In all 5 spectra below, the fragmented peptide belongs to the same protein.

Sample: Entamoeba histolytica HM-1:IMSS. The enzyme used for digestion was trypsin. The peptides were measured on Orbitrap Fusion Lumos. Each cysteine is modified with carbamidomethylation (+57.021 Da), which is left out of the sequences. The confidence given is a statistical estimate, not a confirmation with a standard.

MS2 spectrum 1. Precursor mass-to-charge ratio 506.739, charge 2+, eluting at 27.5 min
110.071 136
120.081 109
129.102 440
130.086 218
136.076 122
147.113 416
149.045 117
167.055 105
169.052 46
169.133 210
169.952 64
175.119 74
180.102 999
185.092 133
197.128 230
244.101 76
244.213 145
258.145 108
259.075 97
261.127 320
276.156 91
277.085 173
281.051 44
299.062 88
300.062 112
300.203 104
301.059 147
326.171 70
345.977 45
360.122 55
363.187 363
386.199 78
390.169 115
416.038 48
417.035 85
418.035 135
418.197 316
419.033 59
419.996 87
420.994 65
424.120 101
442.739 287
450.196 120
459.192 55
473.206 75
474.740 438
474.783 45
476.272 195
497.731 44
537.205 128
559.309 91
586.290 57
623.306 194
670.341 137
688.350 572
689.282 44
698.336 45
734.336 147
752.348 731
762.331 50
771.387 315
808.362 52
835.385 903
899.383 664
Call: IM[Oxidation]EM[Oxidation]ISEK
Conf.: 99%
Next best: none close
Peak assignments:
* 129.102 = y1-H2O
* 130.086 = y1-NH3
* 147.113 = y1
* 197.128 = b2-CH4SO
* 258.145 = y2-H2O
* 261.127 = b2
* 276.156 = y2
* 326.171 = b3-CH4SO
* 363.187 = y3
* 390.169 = b3
* 418.197 = y7-CH4SO++
* 424.120 = int M[Oxidation]EM[Oxidation]
* 450.196 = y7++
* 473.206 = b4-CH4SO
* 474.740 = prec-CH4SO++
* 476.272 = y4
* 497.731 = prec-H2O++
* 537.205 = b4
* 559.309 = y5-CH4SO
* 586.290 = b5-CH4SO
* 623.306 = y5
* 688.350 = y6-CH4SO
* 734.336 = y6-H2O
* 752.348 = y6
* 835.385 = y7-CH4SO
* 899.383 = y7

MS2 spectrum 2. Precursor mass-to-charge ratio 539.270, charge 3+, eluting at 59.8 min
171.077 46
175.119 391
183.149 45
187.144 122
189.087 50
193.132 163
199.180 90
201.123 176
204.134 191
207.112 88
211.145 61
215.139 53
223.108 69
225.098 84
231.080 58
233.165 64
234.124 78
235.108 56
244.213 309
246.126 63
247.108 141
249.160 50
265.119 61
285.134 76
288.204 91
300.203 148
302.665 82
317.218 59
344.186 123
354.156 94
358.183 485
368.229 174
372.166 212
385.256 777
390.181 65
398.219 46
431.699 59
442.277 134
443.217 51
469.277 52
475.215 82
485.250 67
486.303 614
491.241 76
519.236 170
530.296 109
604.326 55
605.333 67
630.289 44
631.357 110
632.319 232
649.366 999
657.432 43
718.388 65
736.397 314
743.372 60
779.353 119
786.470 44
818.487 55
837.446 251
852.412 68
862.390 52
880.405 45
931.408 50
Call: FSHFLM[Oxidation]TSYTPLR
Conf.: 99%
Next best: none close
Peak assignments:
* 171.077 = int TS-H2O
* 175.119 = y1
* 183.149 = int PL-CO
* 189.087 = int TS
* 193.132 = y3++
* 207.112 = a2
* 211.145 = int PL
* 225.098 = int SH
* 235.108 = b2
* 247.108 = int YT-H2O
* 265.119 = int YT
* 285.134 = int HF
* 288.204 = y2
* 354.156 = b3-H2O
* 368.229 = y3-NH3
* 372.166 = b3
* 385.256 = y3
* 390.181 = b6++
* 398.219 = int HFL
* 431.699 = b7-H2O++
* 469.277 = y4-NH3
* 475.215 = b8-H2O++
* 485.250 = int SHFL
* 486.303 = y4
* 491.241 = a4
* 519.236 = b4
* 604.326 = a5
* 631.357 = y5-H2O
* 632.319 = b5
* 649.366 = y5
* 718.388 = y6-H2O
* 736.397 = y6
* 779.353 = b6
* 837.446 = y7
* 852.412 = a7
* 862.390 = b7-H2O
* 880.405 = b7

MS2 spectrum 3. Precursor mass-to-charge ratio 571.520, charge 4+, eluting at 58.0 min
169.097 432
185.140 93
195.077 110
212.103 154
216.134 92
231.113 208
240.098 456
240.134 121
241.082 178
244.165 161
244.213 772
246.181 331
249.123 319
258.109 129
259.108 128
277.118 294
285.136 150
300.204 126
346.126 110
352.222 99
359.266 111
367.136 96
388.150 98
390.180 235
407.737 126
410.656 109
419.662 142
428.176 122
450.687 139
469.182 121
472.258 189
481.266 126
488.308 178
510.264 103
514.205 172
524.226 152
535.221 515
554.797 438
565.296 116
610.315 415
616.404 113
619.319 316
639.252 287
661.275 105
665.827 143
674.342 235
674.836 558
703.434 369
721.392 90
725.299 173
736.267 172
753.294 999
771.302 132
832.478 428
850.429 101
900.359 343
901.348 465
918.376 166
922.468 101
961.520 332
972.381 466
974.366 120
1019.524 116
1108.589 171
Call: EQFHDNFQEFEESKEIVK
Conf.: 99%
Next best: none close
Peak assignments:
* 216.134 = int SK
* 240.098 = b2-H2O
* 241.082 = b2-NH3
* 246.181 = y2
* 249.123 = int EF-CO
* 258.109 = b2
* 259.108 = int EF-H2O
* 277.118 = int EF
* 285.136 = int FH
* 346.126 = int EES
* 352.222 = y6++
* 359.266 = y3
* 367.136 = int HDN
* 388.150 = b3-NH3
* 390.180 = int NFQ
* 407.737 = y7-H2O++
* 450.687 = b7-H2O++
* 472.258 = y8-H2O++
* 481.266 = y8++
* 488.308 = y4
* 514.205 = int FHDN
* 524.226 = b4-H2O
* 554.797 = y9++
* 610.315 = y10-H2O++
* 616.404 = y5
* 619.319 = y10++
* 639.252 = b5-H2O
* 674.342 = y11-H2O++
* 674.836 = y11-NH3++
* 703.434 = y6
* 753.294 = b6-H2O
* 771.302 = b6
* 832.478 = y7
* 900.359 = b7-H2O
* 901.348 = b7-NH3
* 918.376 = b7
* 961.520 = y8
* 1108.589 = y9

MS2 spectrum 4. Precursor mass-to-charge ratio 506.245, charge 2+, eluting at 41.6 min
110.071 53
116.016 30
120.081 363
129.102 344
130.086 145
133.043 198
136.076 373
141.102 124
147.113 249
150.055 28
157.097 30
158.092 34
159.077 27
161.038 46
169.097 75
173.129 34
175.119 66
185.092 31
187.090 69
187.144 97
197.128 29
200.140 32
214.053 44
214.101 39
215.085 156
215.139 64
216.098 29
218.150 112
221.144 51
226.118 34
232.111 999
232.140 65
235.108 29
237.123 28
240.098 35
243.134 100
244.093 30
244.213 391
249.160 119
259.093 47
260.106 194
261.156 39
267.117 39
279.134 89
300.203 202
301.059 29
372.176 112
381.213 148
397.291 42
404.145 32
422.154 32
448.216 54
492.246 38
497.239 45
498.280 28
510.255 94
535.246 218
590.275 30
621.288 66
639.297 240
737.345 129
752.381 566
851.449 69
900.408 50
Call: CVIEEYAK
Conf.: 99%
Next best: none close
Peak assignments:
* 129.102 = y1-H2O
* 130.086 = y1-NH3
* 133.043 = a1
* 136.076 = imm(Y)
* 147.113 = y1
* 200.140 = y2-H2O
* 215.139 = int IE-CO
* 218.150 = y2
* 232.111 = a2
* 235.108 = int YA
* 243.134 = int IE
* 259.093 = int EE
* 260.106 = b2
* 372.176 = int IEE
* 381.213 = y3
* 404.145 = int EEY-H2O
* 422.154 = int EEY
* 492.246 = y4-H2O
* 497.239 = prec-H2O++
* 510.255 = y4
* 621.288 = y5-H2O
* 639.297 = y5
* 752.381 = y6
* 851.449 = y7

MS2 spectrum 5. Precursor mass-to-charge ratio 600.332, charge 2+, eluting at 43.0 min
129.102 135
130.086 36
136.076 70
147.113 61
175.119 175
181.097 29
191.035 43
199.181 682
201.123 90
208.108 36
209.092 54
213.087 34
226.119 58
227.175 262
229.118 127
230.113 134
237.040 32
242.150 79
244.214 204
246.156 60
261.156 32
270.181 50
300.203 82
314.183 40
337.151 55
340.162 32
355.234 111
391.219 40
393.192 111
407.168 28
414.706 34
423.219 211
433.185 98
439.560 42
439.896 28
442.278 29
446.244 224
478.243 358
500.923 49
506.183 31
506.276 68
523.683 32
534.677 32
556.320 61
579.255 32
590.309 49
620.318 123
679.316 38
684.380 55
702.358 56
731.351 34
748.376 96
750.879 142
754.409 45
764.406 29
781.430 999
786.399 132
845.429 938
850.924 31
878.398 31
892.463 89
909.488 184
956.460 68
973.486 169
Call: LIQPQNIM[Oxidation]AR
Conf.: 99%
Next best: none close
Peak assignments:
* 175.119 = y1
* 199.181 = a2
* 226.119 = int QP
* 227.175 = b2
* 242.150 = int IQ
* 246.156 = y2
* 340.162 = int PQN
* 355.234 = b3
* 391.219 = y7-CH4SO++
* 393.192 = y3
* 414.706 = y7-NH3++
* 423.219 = y7++
* 442.278 = y4-CH4SO
* 506.276 = y4
* 556.320 = y5-CH4SO
* 620.318 = y5
* 684.380 = y6-CH4SO
* 731.351 = y6-NH3
* 748.376 = y6
* 781.430 = y7-CH4SO
* 845.429 = y7
* 909.488 = y8-CH4SO
* 956.460 = y8-NH3
* 973.486 = y8

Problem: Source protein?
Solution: Tubulin gamma chain (G-TUB, P54401).

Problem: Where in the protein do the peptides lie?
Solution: IMEMISEK (150-157), FSHFLMTSYTPLR (260-272), LIQPQNIMAR (290-299), EQFHDNFQEFEESKEIVK (400-417), CVIEEYAK (418-425).

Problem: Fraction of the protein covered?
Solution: The covered part amounts to 57 of 452 residues (13%).